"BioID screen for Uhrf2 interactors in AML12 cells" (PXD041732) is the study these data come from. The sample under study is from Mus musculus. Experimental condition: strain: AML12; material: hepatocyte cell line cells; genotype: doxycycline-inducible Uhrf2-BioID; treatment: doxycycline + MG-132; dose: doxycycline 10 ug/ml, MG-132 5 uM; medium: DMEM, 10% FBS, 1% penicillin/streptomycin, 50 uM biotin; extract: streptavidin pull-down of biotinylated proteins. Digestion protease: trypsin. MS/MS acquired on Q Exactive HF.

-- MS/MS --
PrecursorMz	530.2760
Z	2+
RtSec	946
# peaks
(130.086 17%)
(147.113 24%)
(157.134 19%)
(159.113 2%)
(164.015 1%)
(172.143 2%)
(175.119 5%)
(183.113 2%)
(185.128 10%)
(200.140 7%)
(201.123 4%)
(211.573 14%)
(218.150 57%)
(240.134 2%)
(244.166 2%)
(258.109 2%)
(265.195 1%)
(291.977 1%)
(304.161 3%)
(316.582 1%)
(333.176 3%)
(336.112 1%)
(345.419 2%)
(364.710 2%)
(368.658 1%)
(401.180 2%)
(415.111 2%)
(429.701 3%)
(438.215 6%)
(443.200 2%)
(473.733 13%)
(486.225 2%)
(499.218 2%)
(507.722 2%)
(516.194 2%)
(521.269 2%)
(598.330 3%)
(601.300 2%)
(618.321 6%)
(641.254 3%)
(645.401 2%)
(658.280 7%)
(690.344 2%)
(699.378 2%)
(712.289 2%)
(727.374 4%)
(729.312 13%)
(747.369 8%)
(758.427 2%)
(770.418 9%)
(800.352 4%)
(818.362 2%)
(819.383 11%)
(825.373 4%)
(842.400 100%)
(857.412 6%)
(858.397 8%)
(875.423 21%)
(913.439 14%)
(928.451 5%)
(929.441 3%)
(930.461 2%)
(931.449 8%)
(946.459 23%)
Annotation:
* 147.11 = y1 +K
* 218.15 = y2 +A
* 333.18 = y3 +D
* 618.32 = y5 +RE
* 747.37 = y6 +E
* 875.42 = y7 +Q
* 438.22 = y7(2+)
* 946.46 = y8 +A
* 473.73 = y8(2+)
* 185.13 = b2 +LA
* 598.33 = b5 +QER
* 727.37 = b6 +E
* 842.40 = b7 +D
* 913.44 = b8 +A
* 130.09 = y1-17
* 200.14 = y2-18
* 201.12 = y2-17
* 601.30 = y5-17
* 857.41 = y7-18
* 858.40 = y7-17
* 429.70 = y7-17(2+)
* 928.45 = y8-18
* 929.44 = y8-17
* 825.37 = b7-17
* 157.13 = a2
* 699.38 = a6
* 521.27 = parent-18(2+)
* 258.11 = int(QE)
* 401.18 = int(RED)
Proposed peptide: LAQEREDAK
Certainty: 0.99
Elemental formula: C43H74N14O17
Theoretical neutral mass: 1058.5356 Da
Precursor mass error: +1.7 ppm